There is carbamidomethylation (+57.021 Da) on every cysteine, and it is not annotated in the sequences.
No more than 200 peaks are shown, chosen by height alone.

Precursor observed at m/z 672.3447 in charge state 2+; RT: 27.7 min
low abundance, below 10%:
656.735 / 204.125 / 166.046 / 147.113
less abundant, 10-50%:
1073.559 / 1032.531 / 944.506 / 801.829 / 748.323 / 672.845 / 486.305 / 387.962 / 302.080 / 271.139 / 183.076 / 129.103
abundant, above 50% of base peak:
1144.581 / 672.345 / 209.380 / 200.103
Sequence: AQAETEIN(+0.98)GKGPK (0.85)
Elemental formula: C56H94N16O22
Precursor error: +1.5 ppm
Matched intensity: 62%
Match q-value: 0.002
Organism: Liquorilactobacillus hordei
Residues whose order the peaks leave open: A1-Q2, T5-N8, G9-P12
Interpreted peaks:
* 129.103 = y1-H2O
* 147.113 = y1
* 183.076 = b2-NH3
* 200.103 = b2
* 271.139 = b3
* 486.305 = y5
* 672.345 = prec 2+
* 672.845 = prec 2+ M+1
* 944.506 = y9
* 1144.581 = y11

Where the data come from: Conditions of this sample: organism: Liquorilactobacillus hordei; strain: TMW 1.1822; material: whole culture cells; treatment: none (single culture); time: 10 hour; medium: water kefir medium. Proteolysis was carried out with trypsin. Note that the data were acquired on Q Exactive HF with HCD fragmentation.